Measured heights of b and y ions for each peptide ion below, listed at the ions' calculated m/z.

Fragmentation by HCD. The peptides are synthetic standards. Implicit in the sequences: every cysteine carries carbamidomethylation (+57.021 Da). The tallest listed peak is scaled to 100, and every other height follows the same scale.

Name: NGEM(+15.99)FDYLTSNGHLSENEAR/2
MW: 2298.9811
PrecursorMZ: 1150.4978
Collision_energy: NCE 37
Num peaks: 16
172.072 23 b2
175.119 22 y1
246.156 36 y2
301.114 28 b3
448.150 25 b4
489.242 25 y4
705.316 67 y6
818.400 61 y7
955.459 27 y8
1012.481 52 y9
1126.524 36 y10
1213.556 64 y11
1314.603 100 y12
1427.687 40 y13
1590.751 29 y14
1705.778 27 y15

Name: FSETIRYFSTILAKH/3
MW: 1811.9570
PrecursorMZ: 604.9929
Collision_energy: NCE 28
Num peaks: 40
156.077 98 y1
234.650 4 y4++
235.108 48 b2
284.172 14 y2
291.192 7 y5++
341.716 7 y6++
355.209 19 y3
364.150 4 b3
367.695 6 b6++
385.232 9 y7++
449.227 5 b7++
458.766 1 y8++
465.198 6 b4
468.293 35 y4
522.761 6 b8++
540.298 1 y9++
566.277 4 b9++
578.282 1 b5
581.377 16 y5
616.801 4 b10++
618.348 11 y10++
673.343 2 b11++
674.890 16 y11++
682.425 11 y6
725.414 49 y12++
729.885 1 b12++
734.383 5 b6
765.404 2 b13++
769.457 18 y7
789.936 90 y13++
833.452 100 y14++
897.446 9 b7
916.525 2 y8
1044.515 5 b8
1079.588 2 y9
1131.547 4 b9
1232.595 10 b10
1345.679 5 b11
1458.763 2 b12
1529.800 4 b13

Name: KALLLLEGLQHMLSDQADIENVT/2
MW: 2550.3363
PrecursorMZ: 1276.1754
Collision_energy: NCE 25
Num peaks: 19
426.307 3 b4
462.219 3 y4
539.392 4 b5
575.304 4 y5
652.476 6 b6
761.368 2 y7
781.518 9 b7
838.540 3 b8
889.426 4 y8
931.514 8 b17++
951.624 5 b9
989.027 31 b18++
1045.569 26 b19++
1079.682 3 b10
1091.485 3 y10
1110.091 35 b20++
1167.112 47 b21++
1216.646 100 b22++
1460.866 5 b13

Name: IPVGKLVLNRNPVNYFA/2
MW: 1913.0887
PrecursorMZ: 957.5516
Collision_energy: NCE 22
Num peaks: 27
211.144 3 b2
310.213 3 b3
495.329 7 b5
514.230 3 y4
608.413 6 b6
651.406 2 b12++
700.940 24 b13++
707.481 10 b7
710.351 13 y6
757.962 33 b14++
774.438 3 y13++
802.949 4 y14++
820.565 6 b8
824.394 3 y7
839.494 72 b15++
852.483 5 y15++
901.010 14 y16++
913.028 100 b16++
934.608 3 b9
980.495 6 y8
1090.709 4 b10
1094.538 8 y9
1204.752 16 b11
1207.622 11 y10
1306.690 5 y11
1400.874 3 b13
1419.774 6 y12

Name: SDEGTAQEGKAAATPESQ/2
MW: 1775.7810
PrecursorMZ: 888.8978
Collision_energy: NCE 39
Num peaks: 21
147.076 48 y1
203.066 27 b2
234.108 100 y2
332.109 9 b3
363.151 5 y3
389.130 6 b4
460.204 75 y4
490.178 7 b5
561.251 12 y5
689.274 4 b7
703.326 1 y7
818.316 3 b8
875.338 1 b9
902.458 1 y9
959.479 2 y10
1003.433 1 b10
1074.470 5 b11
1088.522 1 y11
1145.507 2 b12
1216.544 2 b13
1317.592 1 b14

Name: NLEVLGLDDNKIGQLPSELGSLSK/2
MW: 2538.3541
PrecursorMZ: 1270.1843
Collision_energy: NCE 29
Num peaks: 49
147.113 2 y1
228.134 32 b2
234.145 9 y2
347.229 7 y3
357.177 32 b3
434.261 8 y4
456.245 42 b4
491.282 30 y5
569.329 17 b5
604.366 21 y6
626.351 11 b6
733.409 7 y7
739.435 10 b7
785.944 3 y15++
820.441 3 y8
843.457 2 y16++
854.462 7 b8
900.971 2 y17++
917.494 100 y9
957.513 3 y18++
968.505 2 b18++
969.489 9 b9
986.023 22 y19++
1025.047 1 b19++
1030.578 25 y10
1042.565 20 y20++
1053.557 2 b20++
1083.532 5 b10
1092.099 20 y21++
1097.073 2 b21++
1153.616 3 b22++
1156.621 14 y22++
1158.636 5 y11
1197.132 2 b23++
1211.627 8 b11
1213.163 5 y23++
1215.658 47 y12
1324.711 28 b12
1328.742 18 y13
1381.732 6 b13
1456.837 7 y14
1509.791 11 b14
1570.880 18 y15
1622.875 27 b15
1685.907 10 y16
1800.934 10 y17
1914.018 2 y18
1936.002 5 b18
1971.039 13 y19

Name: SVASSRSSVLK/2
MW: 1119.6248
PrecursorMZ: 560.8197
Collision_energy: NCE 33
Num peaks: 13
147.113 57 y1
187.108 43 b2
258.145 6 b3
260.197 25 y2
467.769 24 y9++
517.304 9 y10++
675.342 11 b7
762.374 21 b8
776.462 9 y7
861.442 83 b9
863.495 28 y8
934.532 100 y9
974.527 44 b10

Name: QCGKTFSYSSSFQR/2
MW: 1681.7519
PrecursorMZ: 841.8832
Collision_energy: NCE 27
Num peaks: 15
175.119 14 y1
289.096 23 b2
346.118 15 b3
474.213 6 b4
537.278 6 y4
624.310 17 y5
697.839 23 y12++
711.342 37 y6
777.854 19 y13++
874.405 28 y7
961.437 74 y8
1108.506 60 y9
1209.553 100 y10
1337.648 6 y11
1394.670 30 y12

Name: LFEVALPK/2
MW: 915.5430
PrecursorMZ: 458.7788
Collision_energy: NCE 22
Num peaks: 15
147.113 2 y1
244.166 18 y2
261.160 47 b2
328.703 1 y6++
357.250 5 y3
390.202 9 b3
402.237 8 y7++
428.287 8 y4
489.271 2 b4
527.355 18 y5
560.308 4 b5
656.398 100 y6
673.392 2 b6
770.445 1 b7
803.466 29 y7